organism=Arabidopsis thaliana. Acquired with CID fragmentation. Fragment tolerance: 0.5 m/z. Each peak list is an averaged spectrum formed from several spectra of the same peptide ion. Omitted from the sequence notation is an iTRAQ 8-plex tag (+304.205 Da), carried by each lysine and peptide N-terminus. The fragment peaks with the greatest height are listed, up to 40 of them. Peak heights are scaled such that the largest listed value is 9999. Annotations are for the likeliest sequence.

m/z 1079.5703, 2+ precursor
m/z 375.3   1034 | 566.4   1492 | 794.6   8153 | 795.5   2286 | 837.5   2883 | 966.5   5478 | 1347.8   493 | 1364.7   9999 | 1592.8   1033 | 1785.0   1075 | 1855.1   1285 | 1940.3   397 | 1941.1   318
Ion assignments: 375.3: y3; 566.4: b2; 794.6: b4; 795.5: b4 13C; 837.5: y7; 966.5: y8 or b6; 1347.8: y12-NH3; 1364.7: y12; 1592.8: y14
Candidates:
#1 NFLDGDLIESFLDLSR	90%
Mods: only the fixed ones; Molecular formula: C90[13C]7H152N23[15N]O31; Calculated monoisotopic mass: 2157.1261 Da; Share of listed intensity explained: 91%; Bond coverage: 4 of 15